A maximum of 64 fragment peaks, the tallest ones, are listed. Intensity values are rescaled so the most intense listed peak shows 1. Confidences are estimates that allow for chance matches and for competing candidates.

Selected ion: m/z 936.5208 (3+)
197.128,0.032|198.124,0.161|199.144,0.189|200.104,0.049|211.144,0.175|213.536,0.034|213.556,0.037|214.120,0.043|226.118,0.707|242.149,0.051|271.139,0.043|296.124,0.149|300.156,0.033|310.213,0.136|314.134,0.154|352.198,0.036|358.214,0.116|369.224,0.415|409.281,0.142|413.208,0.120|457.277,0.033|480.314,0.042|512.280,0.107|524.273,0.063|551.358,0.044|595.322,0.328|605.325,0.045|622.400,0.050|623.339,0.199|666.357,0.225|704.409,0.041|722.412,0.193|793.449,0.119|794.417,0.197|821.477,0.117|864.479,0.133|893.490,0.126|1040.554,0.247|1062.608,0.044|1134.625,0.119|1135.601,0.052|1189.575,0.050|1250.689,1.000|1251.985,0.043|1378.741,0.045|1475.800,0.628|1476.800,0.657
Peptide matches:
- VVPSEPLVVAAAAQPQPIFVQAPEPPR (prob. 0.99)
Formula: C130H207N33O36
Monoisotopic mass: 2806.5382 Da
Mass error: +0.9 ppm
Observed mass: 2806.541 Da
Assigned peaks: internal-VP (197.128), internal-QP-28 (198.124), b2 (199.144), internal-AQ (200.104), internal-PL (211.144), internal-AAA (214.120), internal-QP (226.118), internal-VAA (242.149), internal-AAQ (271.139), internal-PSE-18 (296.124), internal-PLV (310.213), internal-PSE (314.134), y3-17 (352.198), internal-PIF (358.214), y3 (369.224), internal-PLVV (409.281), internal-PSEPL (524.273), internal-PLVVAA (551.358), y5 (595.322), internal-PSEPLV (623.339), y6 (666.357), b7 (722.412), y7 (794.417), b8 (821.477), y8 (893.490), y9 (1040.554), y11 (1250.689), y12 (1378.741), y13 (1475.800), y13 isotope (1476.800)

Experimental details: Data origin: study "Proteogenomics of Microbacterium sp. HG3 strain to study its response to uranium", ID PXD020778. Sample: Microbacterium sp. The sample: strain: HG3. The peptides result from digestion with trypsin. Analysis was carried out on Q Exactive HF.